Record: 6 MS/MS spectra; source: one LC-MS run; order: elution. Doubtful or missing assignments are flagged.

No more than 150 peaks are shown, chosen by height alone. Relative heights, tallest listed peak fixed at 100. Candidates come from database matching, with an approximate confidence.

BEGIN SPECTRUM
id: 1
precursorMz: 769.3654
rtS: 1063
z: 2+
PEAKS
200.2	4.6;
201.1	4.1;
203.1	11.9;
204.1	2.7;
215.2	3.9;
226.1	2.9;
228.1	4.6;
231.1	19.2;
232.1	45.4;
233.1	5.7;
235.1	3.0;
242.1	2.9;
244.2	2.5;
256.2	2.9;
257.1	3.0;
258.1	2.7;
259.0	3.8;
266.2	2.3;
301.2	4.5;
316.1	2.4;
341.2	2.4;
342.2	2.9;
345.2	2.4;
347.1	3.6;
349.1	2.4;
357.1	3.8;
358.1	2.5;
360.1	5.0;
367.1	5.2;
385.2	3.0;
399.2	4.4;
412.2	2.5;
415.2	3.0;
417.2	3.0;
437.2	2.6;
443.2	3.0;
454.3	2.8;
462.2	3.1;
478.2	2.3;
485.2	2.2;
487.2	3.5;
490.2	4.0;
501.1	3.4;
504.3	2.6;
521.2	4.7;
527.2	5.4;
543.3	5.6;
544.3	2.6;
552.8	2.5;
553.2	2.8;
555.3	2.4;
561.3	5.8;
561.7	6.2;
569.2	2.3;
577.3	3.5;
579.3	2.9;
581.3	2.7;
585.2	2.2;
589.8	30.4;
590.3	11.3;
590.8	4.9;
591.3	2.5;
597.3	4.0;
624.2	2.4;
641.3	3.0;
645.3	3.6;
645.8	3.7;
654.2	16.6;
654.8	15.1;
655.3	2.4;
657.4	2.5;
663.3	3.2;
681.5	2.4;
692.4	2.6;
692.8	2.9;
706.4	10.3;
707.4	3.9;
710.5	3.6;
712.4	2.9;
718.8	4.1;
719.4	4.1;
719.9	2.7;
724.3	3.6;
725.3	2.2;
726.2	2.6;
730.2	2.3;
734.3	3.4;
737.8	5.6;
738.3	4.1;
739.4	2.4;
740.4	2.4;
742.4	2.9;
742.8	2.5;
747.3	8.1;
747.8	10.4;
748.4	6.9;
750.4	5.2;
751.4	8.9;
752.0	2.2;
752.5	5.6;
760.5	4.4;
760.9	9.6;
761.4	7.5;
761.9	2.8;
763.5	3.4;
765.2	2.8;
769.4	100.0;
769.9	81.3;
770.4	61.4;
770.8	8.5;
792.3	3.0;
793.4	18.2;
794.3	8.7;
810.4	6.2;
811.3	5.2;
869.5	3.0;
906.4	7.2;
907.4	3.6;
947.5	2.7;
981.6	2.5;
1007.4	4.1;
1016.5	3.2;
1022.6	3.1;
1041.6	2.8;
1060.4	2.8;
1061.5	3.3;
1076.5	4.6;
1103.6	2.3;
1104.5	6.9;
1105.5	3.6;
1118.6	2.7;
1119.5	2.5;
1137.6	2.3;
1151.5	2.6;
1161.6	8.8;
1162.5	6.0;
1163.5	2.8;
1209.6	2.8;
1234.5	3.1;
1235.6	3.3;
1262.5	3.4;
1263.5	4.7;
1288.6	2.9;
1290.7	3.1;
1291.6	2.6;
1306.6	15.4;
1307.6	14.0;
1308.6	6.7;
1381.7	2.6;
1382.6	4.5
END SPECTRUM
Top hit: TEEGPTLSYGRDGR
Reliability: 0.95
Other candidates: none close
Mass error: -0.4 ppm
Explained intensity: 31%
Bond coverage: 7 of 13
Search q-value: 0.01
Neutral mass: 1536.716 Da
Peak labels:
* 232.1 = y2
* 589.8 = y11++
* 231.1 = b2
* 793.4 = y7-NH3
* 654.2 = y12++ or b12++
* 1306.6 = b12
* 1307.6 = y12
* 203.1 = a2
* 706.4 = y6-NH3
* 1161.6 = y11-NH3
* 794.3 = y7-NH3 isotope
* 906.4 = y8-NH3
* 1104.5 = y10-NH3
* 1308.6 = y12 isotope
* 810.4 = y7
* 1162.5 = y11-NH3 isotope
* 561.3 = y10++
* 543.3 = y5-NH3
* 360.1 = b3
* 399.2 = b4-H2O
* 760.5 = precursor-H2O++
* 718.8 = y13++
* 597.3 = b6-H2O
* 707.4 = y6-NH3 isotope
* 215.2 = y2-NH3
* 1105.5 = y10-NH3 isotope
* 347.1 = y3
* 907.4 = y8-NH3 isotope
* 792.3 = y7-H2O
* 417.2 = b4
* 342.2 = b3-H2O
* 1288.6 = b12-H2O
* 544.3 = y5-NH3 isotope
* 1103.6 = y10-H2O

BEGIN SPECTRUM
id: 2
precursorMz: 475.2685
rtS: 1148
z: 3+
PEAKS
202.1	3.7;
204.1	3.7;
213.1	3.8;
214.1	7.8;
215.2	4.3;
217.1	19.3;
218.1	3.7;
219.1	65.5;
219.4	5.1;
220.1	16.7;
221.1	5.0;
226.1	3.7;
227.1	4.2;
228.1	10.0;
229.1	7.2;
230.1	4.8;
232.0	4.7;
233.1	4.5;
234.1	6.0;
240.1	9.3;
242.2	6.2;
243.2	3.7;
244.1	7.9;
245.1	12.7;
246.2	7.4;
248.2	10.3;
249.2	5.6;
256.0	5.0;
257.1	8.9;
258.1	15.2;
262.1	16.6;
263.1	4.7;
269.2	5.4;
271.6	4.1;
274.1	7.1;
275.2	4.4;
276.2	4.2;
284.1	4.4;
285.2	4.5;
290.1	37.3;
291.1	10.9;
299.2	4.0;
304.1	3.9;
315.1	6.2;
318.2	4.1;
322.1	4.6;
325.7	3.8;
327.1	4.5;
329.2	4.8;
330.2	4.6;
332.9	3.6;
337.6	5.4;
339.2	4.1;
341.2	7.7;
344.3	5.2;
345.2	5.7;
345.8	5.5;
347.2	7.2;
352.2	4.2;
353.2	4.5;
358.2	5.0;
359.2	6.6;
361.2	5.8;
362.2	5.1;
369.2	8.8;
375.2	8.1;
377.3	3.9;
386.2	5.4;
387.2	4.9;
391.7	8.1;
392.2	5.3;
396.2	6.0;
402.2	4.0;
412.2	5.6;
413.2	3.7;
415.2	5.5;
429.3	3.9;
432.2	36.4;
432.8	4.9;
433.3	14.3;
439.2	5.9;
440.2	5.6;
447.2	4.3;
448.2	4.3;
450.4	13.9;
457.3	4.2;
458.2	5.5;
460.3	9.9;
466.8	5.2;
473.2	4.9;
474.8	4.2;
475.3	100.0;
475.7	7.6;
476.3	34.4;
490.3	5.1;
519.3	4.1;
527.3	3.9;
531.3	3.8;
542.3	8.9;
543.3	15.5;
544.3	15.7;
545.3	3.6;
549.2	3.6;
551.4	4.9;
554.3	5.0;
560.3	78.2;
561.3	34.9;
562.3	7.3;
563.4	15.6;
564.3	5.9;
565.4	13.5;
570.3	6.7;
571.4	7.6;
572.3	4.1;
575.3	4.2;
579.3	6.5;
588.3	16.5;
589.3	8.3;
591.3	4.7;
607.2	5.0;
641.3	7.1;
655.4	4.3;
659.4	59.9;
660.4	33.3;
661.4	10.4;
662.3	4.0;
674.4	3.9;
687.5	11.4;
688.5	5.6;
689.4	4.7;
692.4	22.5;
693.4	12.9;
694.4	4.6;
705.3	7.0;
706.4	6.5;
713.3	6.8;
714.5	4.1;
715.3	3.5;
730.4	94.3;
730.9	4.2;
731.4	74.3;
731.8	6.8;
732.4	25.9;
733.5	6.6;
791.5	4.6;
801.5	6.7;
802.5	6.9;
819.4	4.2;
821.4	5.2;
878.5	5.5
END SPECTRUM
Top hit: SLPVPGALEQVASR
Reliability: 0.60
Other candidates: none close
Neutral mass: 1422.784 Da
Peak labels:
* 560.3 = y5
* 432.2 = y4
* 561.3 = y5 isotope
* 262.1 = y2
* 543.3 = y5-NH3
* 245.1 = y2-NH3
* 542.3 = y5-H2O
* 244.1 = y2-H2O
* 802.5 = y7
* 551.4 = b6

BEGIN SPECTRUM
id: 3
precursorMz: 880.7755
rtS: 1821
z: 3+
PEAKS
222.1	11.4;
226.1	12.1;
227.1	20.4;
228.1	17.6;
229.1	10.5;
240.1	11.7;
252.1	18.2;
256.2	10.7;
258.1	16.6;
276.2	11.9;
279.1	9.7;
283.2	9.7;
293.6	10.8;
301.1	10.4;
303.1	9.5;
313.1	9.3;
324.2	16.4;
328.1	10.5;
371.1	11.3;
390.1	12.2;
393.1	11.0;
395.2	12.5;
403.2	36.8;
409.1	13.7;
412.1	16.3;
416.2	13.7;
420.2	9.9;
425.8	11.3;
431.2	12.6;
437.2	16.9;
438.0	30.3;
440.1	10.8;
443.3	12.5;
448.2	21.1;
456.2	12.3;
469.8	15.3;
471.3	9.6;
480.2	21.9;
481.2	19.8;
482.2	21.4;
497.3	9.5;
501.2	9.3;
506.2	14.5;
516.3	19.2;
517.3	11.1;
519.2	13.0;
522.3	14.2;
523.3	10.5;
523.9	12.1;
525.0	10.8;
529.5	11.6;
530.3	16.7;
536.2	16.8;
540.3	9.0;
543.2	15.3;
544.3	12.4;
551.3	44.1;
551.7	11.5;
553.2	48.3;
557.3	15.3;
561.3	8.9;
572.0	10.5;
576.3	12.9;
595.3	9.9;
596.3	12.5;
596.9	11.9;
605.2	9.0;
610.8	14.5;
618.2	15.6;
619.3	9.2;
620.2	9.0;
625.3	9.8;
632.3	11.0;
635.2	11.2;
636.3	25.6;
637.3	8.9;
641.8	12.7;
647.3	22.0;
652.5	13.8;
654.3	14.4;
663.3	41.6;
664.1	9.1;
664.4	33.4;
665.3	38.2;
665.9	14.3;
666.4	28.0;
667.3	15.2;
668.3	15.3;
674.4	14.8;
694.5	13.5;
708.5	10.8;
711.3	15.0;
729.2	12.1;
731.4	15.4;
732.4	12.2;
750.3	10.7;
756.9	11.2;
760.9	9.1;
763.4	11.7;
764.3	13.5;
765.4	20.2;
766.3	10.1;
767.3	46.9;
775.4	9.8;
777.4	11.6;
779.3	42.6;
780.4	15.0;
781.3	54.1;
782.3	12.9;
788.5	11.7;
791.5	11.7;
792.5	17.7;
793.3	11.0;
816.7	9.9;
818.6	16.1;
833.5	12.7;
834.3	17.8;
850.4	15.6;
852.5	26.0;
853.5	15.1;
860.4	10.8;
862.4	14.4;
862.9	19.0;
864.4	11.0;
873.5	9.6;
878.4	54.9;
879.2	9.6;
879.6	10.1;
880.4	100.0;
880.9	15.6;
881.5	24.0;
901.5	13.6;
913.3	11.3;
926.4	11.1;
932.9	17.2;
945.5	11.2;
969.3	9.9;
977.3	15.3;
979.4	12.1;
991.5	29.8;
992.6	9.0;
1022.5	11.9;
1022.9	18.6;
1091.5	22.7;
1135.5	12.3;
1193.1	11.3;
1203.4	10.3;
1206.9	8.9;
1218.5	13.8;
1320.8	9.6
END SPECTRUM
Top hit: no confident match
Neutral mass: 2639.305 Da

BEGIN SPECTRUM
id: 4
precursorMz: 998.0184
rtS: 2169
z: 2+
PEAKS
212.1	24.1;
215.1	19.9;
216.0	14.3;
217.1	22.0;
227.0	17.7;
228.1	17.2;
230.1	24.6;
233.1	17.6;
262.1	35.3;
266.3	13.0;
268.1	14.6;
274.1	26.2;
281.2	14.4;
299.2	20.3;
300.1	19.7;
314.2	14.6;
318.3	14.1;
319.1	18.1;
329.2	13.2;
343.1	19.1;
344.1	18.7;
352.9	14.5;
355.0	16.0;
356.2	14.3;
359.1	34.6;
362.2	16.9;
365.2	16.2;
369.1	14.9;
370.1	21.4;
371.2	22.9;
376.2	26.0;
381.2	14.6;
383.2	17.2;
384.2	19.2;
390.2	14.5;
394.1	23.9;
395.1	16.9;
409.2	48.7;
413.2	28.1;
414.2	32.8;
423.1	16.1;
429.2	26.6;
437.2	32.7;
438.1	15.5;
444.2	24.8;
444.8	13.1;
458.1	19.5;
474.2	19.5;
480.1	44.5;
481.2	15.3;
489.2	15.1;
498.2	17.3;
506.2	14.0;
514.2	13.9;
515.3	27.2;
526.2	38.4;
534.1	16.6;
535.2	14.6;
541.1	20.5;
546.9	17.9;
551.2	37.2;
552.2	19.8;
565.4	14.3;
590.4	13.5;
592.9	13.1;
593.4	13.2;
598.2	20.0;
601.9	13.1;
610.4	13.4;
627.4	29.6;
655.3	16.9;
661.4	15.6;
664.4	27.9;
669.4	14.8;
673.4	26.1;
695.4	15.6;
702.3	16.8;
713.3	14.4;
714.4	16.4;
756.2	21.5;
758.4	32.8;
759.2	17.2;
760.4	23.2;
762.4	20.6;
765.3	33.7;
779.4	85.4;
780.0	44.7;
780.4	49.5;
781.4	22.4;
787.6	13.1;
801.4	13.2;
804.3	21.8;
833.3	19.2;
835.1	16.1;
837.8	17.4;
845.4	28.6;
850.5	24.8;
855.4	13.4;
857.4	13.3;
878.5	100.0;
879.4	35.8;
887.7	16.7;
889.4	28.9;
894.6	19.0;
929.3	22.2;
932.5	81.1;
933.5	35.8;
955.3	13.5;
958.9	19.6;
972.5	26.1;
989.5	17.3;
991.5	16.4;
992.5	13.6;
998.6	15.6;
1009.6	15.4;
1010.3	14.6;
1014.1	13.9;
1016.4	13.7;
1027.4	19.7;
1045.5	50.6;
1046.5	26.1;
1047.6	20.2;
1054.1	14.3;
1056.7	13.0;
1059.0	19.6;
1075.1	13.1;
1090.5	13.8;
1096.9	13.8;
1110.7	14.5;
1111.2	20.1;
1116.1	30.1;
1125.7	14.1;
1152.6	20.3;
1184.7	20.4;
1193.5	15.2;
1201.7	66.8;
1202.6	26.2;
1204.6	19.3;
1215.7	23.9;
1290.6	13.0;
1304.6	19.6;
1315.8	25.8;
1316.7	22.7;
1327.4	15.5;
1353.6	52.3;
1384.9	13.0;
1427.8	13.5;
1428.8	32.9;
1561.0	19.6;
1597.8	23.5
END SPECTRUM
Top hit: not identified
Neutral mass: 1994.022 Da

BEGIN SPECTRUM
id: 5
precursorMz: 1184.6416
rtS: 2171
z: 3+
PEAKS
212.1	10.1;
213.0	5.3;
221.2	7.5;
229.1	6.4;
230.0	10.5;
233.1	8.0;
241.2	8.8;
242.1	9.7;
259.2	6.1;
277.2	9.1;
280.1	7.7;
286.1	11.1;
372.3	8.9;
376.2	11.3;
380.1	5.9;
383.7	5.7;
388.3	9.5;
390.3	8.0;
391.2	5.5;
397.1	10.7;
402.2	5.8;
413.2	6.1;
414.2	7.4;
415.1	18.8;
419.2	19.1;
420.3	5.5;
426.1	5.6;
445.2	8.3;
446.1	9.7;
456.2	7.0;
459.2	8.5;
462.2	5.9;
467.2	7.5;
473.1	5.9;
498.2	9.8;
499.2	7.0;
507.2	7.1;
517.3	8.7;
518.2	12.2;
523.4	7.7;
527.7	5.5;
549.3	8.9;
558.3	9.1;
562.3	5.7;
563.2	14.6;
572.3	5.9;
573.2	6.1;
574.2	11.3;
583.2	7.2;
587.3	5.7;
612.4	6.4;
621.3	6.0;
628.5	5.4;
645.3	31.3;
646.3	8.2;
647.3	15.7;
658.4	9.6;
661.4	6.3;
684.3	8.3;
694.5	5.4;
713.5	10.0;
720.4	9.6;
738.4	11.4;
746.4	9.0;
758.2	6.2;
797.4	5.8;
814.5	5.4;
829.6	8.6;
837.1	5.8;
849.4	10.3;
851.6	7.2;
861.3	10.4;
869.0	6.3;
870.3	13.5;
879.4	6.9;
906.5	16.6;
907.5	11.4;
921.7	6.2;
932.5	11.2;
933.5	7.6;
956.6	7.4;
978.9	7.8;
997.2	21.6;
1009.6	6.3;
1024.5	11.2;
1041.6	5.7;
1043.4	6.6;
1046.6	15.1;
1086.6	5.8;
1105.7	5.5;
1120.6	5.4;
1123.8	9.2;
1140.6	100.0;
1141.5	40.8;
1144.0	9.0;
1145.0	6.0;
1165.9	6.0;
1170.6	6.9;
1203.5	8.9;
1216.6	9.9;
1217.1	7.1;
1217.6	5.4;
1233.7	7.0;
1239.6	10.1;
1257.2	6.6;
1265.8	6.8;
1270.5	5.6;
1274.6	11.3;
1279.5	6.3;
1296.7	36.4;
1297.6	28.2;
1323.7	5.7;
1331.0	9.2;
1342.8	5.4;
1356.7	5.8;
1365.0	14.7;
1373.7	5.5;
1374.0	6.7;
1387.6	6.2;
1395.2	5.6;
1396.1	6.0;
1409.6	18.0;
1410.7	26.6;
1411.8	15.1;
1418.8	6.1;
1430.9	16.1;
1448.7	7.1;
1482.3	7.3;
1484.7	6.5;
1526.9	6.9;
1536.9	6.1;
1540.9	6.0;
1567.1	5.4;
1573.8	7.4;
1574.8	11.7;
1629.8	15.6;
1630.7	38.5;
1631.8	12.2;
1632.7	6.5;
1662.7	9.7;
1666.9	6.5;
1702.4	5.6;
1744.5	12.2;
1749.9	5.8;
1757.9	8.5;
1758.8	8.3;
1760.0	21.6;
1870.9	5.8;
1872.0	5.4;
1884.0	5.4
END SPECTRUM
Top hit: no confident match
Neutral mass: 3550.903 Da

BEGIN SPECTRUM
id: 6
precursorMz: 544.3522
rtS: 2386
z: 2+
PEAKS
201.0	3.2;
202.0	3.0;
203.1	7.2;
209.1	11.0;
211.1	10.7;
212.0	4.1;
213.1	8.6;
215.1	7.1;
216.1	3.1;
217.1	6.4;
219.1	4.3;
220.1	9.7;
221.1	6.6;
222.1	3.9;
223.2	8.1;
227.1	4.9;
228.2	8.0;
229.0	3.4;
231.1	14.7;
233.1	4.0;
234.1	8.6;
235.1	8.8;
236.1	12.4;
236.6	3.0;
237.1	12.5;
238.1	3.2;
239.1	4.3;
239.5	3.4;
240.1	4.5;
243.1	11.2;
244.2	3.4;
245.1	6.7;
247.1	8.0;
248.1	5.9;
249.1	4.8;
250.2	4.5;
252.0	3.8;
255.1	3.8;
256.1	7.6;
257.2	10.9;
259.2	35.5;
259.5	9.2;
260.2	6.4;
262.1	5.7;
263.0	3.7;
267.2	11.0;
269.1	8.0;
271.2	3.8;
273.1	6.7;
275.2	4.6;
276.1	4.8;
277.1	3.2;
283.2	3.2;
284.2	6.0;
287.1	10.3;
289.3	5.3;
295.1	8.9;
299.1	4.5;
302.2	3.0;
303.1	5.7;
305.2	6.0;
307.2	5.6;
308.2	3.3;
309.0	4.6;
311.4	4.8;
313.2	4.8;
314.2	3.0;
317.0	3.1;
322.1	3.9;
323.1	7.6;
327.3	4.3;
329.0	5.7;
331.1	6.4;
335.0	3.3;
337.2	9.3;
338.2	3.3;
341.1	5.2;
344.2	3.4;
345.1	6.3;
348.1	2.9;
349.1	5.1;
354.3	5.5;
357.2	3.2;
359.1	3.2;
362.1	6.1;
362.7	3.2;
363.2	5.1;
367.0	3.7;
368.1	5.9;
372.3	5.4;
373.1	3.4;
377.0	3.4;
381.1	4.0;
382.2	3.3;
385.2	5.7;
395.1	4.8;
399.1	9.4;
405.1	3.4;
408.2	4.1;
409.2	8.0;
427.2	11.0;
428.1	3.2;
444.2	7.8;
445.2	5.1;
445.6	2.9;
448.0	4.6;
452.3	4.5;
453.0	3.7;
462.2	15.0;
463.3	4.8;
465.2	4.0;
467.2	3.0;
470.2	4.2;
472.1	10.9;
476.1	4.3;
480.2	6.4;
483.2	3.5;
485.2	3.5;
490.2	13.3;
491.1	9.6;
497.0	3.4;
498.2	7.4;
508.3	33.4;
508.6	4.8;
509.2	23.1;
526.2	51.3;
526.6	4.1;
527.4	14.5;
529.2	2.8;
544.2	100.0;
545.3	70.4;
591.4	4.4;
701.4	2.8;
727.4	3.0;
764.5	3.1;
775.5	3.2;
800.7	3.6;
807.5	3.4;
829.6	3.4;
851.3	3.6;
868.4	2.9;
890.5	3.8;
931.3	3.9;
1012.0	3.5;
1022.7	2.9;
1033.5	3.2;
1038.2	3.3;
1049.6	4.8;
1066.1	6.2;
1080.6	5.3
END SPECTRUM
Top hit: unidentified
Neutral mass: 1086.690 Da

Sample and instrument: organism=Homo sapiens. Sample conditions: strain: HEK293A; material: cells; genotype: co-transfected NTD-RRP1B and CTD-PP1g split TurboID; treatment: biotin labeling; time: 4 h biotin labeling; extract: streptavidin affinity purification, on-bead digestion. Digest: trypsin. The measurements used LTQ Orbitrap as the mass spectrometer and HCD for fragmentation. Fragment masses are of low resolution, good to about 0.5 m/z.